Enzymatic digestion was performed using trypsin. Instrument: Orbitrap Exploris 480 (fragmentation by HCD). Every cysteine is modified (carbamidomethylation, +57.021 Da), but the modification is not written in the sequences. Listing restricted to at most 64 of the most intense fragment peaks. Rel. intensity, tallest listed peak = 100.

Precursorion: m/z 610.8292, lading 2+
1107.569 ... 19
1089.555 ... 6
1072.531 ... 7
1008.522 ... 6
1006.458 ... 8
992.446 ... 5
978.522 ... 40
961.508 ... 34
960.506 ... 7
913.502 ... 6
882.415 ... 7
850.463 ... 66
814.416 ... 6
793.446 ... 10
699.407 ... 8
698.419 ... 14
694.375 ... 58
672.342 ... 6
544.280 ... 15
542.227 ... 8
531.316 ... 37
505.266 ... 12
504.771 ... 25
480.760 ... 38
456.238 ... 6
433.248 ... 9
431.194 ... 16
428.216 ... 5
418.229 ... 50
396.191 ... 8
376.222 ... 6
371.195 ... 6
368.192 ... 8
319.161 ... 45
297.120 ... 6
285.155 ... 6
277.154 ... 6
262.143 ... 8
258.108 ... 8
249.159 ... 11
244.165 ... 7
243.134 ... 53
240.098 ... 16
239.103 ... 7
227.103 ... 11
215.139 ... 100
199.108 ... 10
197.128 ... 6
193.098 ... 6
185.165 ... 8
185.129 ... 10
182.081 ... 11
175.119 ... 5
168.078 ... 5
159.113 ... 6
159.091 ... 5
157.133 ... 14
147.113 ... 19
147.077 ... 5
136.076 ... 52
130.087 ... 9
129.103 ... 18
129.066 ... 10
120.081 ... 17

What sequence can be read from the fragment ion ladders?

The precursor ion at m/z 610.8292 carries charge 2+, so its neutral mass is 1219.644 Da.

Reading from the C-terminal end, the y series starts at water plus a proton (19.018):
y1 147.113: +128.095 = K
y2 262.143: +115.030 = D
y3 319.161: +57.018 = G
y4 418.229: +99.068 = V
y5 531.316: +113.087 = L/I
y6 694.375: +163.059 = Y
y7 793.446: +99.071 = V
y8 850.463: +57.017 = G
y9 978.522: +128.059 = Q
y10 1107.569: +129.047 = E
Gap from the last y ion to MH+: 113.08 = L/I

Take a proton (1.007) as the start and read the b series from the N-terminus:
b2 243.134: +242.127 = tentatively E + L/I, or K + N, order unknown
b3 371.195: +128.061 = Q
b4 428.216: +57.021 = G

This spectrum was matched to IEQGVYLVGDK, which has a computed mass of 1219.645 Da. The ladders do not distinguish L from I.

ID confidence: 0.99
Assigned peaks: a2 215.139, y8 850.463, y6 694.375, b2 243.134, immonium Y 136.076, y4 418.229, y3 319.161, y9 978.522, y9-H2O²⁺ 480.760, y5 531.316, y9-NH3 961.508, y10 1107.569, y1 147.113, y1-H2O 129.103, EQ-H2O internal 240.098, YL-CO internal 249.159, y7 793.446, y1-NH3 130.087, GVYL internal 433.248, y2 262.143, EQ internal 258.108, y9-H2O 960.506, b3 371.195, QGV internal 285.155, VYL internal 376.222, YL internal 277.154, b6-H2O 672.342, y10-H2O 1089.555, b4 428.216